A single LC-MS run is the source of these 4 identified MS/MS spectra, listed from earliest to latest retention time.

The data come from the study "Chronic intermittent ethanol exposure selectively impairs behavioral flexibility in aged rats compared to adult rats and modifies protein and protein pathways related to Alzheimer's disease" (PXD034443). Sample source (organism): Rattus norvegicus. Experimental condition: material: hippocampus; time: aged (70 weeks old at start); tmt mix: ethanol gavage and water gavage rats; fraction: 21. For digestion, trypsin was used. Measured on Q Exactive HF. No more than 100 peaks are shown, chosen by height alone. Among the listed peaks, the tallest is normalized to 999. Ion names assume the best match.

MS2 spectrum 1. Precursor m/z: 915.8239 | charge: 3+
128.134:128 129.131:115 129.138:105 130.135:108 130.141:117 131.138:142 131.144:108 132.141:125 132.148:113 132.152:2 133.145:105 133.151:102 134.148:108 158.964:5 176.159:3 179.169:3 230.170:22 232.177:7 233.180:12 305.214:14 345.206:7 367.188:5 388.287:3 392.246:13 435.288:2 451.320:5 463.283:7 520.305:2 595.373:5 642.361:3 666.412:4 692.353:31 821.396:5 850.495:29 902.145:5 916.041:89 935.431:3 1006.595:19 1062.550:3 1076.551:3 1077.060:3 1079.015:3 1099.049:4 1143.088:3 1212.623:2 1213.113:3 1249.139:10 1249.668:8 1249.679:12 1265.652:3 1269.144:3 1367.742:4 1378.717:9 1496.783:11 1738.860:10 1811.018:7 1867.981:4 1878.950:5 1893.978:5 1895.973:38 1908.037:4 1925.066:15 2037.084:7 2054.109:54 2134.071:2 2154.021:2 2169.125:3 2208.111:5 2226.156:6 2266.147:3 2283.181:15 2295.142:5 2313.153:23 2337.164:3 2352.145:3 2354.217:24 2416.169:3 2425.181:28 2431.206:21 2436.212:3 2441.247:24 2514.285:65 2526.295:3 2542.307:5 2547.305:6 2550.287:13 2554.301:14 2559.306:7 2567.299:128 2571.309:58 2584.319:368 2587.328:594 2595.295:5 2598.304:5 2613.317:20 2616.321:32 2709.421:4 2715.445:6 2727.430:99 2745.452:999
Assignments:
451.320 y1
595.373 y3
666.412 y4
850.495 y6
1006.595 y7
1249.679 y9
1378.717 y10
1811.018 y11
1925.066 y12
2054.109 y13
2169.125 y14
2226.156 y15
2283.181 y16
2354.217 y17
392.246 b1
463.283 b2
520.305 b3
692.353 b5
821.396 b6
935.431 b7
1367.742 b8
1496.783 b9
1895.973 b12
2208.111 b16
2295.142 b17
1908.037 y12-NH3
2037.084 y13-NH3
1076.551 y14-NH3++
2266.147 y16-NH3
1878.950 b12-NH3
2134.071 b15-NH3
435.288 a2
1867.981 a12
2745.452 precursor
305.214 whole tag
128.134 reporter
129.131 reporter
129.138 reporter
130.135 reporter
130.141 reporter
131.138 reporter
131.144 reporter
132.141 reporter
132.148 reporter
132.152 reporter
133.145 reporter
133.151 reporter
134.148 reporter
1077.060 y14-NH3++ isotope
Proposed sequence: [TMTpro]-SAGGDENK[TMTpro]ENERPSAGSK[TMTpro]
Est. probability: 0.90
Other contenders: nothing close
PTMs: a TMTpro tag on the N-terminus, a TMTpro tag on K8 and a TMTpro tag on K18
Chemical formula: C95[13C]21H192N28[15N]6O41
Precursor error: -0.4 ppm
Cleavages seen: 15 of 17
Protein match: Signal recognition particle subunit SRP68 (Srp68, A0A8I6G2B2)
Residues: 99-116

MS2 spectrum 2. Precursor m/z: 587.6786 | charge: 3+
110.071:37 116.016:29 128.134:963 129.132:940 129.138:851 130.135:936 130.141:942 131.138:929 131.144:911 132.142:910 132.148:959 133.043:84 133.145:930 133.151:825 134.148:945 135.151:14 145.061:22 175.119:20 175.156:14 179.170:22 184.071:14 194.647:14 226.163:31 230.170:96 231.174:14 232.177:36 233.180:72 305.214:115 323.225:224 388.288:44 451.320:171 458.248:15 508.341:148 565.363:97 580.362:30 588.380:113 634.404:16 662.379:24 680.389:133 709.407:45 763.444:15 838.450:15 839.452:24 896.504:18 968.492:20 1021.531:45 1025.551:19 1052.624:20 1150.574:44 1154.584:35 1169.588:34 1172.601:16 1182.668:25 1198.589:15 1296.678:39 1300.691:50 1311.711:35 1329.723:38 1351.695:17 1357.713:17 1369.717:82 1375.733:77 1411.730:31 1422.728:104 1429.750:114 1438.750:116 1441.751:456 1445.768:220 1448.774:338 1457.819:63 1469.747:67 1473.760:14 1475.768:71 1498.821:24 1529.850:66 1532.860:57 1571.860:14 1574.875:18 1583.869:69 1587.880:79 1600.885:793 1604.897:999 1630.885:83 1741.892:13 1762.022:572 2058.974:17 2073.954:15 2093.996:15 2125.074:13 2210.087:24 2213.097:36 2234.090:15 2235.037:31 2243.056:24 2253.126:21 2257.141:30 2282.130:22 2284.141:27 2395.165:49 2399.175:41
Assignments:
451.320 y1
226.163 y1++
580.362 y2
709.407 y3
838.450 y4
1052.624 b4
305.214 whole tag
128.134 reporter
129.132 reporter
129.138 reporter
130.135 reporter
130.141 reporter
131.138 reporter
131.144 reporter
132.142 reporter
132.148 reporter
133.145 reporter
133.151 reporter
134.148 reporter
135.151 reporter
Proposed sequence: [TMTpro]-GK[TMTpro]EEEEK[TMTpro]
Est. probability: 0.90
Other contenders: nothing close
PTMs: a TMTpro tag on the N-terminus, a TMTpro tag on K2 and a TMTpro tag on K7
Chemical formula: C58[13C]21H132N12[15N]6O25
Precursor error: +0.1 ppm
Cleavages seen: 4 of 6

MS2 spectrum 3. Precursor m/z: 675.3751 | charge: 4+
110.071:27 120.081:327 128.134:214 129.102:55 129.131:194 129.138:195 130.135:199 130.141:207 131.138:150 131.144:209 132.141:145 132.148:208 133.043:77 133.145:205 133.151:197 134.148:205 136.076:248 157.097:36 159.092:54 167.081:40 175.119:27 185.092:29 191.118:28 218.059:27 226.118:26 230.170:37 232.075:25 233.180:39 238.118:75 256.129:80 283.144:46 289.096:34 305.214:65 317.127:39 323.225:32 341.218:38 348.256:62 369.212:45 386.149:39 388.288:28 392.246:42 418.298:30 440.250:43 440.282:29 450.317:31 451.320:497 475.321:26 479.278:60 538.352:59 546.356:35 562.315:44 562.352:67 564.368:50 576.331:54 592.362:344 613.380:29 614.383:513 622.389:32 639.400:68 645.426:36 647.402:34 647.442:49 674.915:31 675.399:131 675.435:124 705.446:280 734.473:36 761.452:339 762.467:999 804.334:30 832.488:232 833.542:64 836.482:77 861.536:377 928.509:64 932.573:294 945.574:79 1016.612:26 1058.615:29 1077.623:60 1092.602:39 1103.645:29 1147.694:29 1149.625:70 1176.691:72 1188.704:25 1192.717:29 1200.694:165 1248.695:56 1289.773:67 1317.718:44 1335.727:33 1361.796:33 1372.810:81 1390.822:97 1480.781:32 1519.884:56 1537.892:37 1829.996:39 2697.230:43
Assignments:
451.320 y1
614.383 y2
761.452 y3
832.488 y4
945.574 y5
1016.612 y6
1103.645 y7
1200.694 y8
392.246 b1
479.278 b2
592.362 b3
705.446 b4
762.467 b5
861.536 b6
932.573 b7
1092.602 b8
1149.625 b9
1248.695 b10
1335.727 b11
1317.718 b11-H2O
1480.781 b12-H2O
564.368 a3
734.473 a5
833.542 a6
129.102 int(GV-CO)
157.097 int(GV)
167.081 int(PS-H2O)
185.092 int(PS)
218.059 int(C[Carbamidomethyl]G)
232.075 int(AC[Carbamidomethyl])
238.118 int(PSA-H2O)
256.129 int(PSA)
289.096 int(AC[Carbamidomethyl]G)
317.127 int(C[Carbamidomethyl]GV)
341.218 int(IGVA)
369.212 int(PSAL)
440.250 int(PSALA)
120.081 imm. F
133.043 imm. C(cam)
136.076 imm. Y
305.214 whole tag
128.134 reporter
129.131 reporter
129.138 reporter
130.135 reporter
130.141 reporter
131.138 reporter
131.144 reporter
132.141 reporter
132.148 reporter
133.145 reporter
133.151 reporter
134.148 reporter
Proposed sequence: [TMTpro]-SSLIGVAC[Carbamidomethyl]GVSYPSALAFYK[TMTpro]
Est. probability: 0.99
Other contenders: nothing close
PTMs: a TMTpro tag on the N-terminus, carbamidomethylation on C8 and a TMTpro tag on K20
Chemical formula: C112[13C]14H198N24[15N]4O34S
Precursor error: +0.6 ppm
Cleavages seen: 19 of 19
Protein match: Complex I assembly factor TMEM126B, mitochondrial (Tmem126b, B2RZD2)
Residues: 143-162

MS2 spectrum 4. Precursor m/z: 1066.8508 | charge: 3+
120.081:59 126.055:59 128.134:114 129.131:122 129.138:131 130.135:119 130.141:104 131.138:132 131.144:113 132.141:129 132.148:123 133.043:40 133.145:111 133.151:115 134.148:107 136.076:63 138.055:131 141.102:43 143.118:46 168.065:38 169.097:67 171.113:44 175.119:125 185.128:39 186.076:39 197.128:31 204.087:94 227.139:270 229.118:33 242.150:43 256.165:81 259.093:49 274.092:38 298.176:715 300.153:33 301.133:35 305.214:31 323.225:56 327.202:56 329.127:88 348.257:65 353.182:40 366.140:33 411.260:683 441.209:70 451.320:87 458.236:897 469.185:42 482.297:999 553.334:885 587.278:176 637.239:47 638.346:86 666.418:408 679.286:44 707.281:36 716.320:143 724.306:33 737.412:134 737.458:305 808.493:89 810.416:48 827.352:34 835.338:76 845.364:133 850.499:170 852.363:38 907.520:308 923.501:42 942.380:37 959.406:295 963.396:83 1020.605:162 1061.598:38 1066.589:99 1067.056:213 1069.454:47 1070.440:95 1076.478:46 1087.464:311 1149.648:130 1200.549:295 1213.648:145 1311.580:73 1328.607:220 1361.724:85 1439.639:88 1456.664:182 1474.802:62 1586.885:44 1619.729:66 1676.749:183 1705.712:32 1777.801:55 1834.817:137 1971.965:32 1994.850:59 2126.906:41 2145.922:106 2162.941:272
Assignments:
175.119 y1
458.236 y4
587.278 y5
716.320 y6
845.364 y7
959.406 y8
1087.464 y9
1200.549 y10
1328.607 y11
1456.664 y12
1619.729 y13
1676.749 y14
1777.801 y15
1834.817 y16
1994.850 y17
2162.941 y19
227.139 b2
298.176 b3
411.260 b4
482.297 b5
553.334 b6
666.418 b7
737.458 b8
808.493 b9
441.209 y4-NH3
827.352 y7-H2O
942.380 y8-NH3
1069.454 y9-H2O
1070.440 y9-NH3
1311.580 y11-NH3
1439.639 y12-NH3
2145.922 y19-NH3
141.102 int(PA-CO)
143.118 int(AV-CO)
169.097 int(PA)
171.113 int(AV)
185.128 int(LA)
229.118 int(VE)
242.150 int(QL)
256.165 int(ALA)
259.093 int(EE)
300.153 int(AVE)
327.202 int(ALAA)
329.127 int(PAC[Carbamidomethyl])
133.043 imm. C(cam)
136.076 imm. Y
128.134 reporter
129.131 reporter
129.138 reporter
130.135 reporter
130.141 reporter
131.138 reporter
131.144 reporter
132.141 reporter
132.148 reporter
133.145 reporter
133.151 reporter
134.148 reporter
Proposed sequence: [Acetyl]-ALALAALAAVEPAC[Carbamidomethyl]GTGYQQLQNEEEPGER
Est. probability: 0.99
Other contenders: nothing close
PTMs: acetylation on the N-terminus and carbamidomethylation on C14
Chemical formula: C136H216N38O49S
Precursor error: +0.2 ppm
Cleavages seen: 24 of 29
Protein match: NEDD4 family-interacting protein 1 (Ndfip1, Q5U2S1)
Residues: 2-31